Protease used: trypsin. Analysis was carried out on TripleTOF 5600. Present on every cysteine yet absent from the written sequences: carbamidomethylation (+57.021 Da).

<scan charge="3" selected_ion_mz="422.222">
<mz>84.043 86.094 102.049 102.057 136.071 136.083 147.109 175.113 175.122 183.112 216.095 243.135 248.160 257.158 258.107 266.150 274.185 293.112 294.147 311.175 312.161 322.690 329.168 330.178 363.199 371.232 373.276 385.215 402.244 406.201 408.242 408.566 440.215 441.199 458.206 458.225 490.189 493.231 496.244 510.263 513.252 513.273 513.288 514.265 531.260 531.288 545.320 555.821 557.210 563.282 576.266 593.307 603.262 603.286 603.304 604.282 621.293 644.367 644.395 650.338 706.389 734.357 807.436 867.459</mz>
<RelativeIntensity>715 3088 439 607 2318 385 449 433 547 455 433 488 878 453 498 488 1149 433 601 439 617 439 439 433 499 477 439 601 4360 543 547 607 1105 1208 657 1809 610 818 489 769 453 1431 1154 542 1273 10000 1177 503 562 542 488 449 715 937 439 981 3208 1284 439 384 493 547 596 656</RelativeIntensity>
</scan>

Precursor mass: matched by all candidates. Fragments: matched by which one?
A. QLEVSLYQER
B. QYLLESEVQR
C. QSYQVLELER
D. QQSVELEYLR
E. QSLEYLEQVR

E, which is QSLEYLEQVR. b and y ion matches: 0 for A, 4 for B, 1 for C, 0 for D and 11 for E.

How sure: 99%
Fragment ions: 274.185 y2, 402.244 y3, 531.288 y4, 266.150 y4++, 644.367 y5, 322.690 y5++, 807.436 y6, 216.095 b2, 458.225 b4, 621.293 b5, 734.357 b6, 257.158 y2-NH3, 385.215 y3-NH3, 513.273 y4-H2O, 514.265 y4-NH3, 311.175 b3-H2O, 312.161 b3-NH3, 440.215 b4-H2O, 441.199 b4-NH3, 603.286 b5-H2O, 243.135 internal LE, 258.107 internal EQ, 293.112 internal EY, 493.231 internal SLEY, 84.043 immonium E-H2O, 86.094 immonium L/I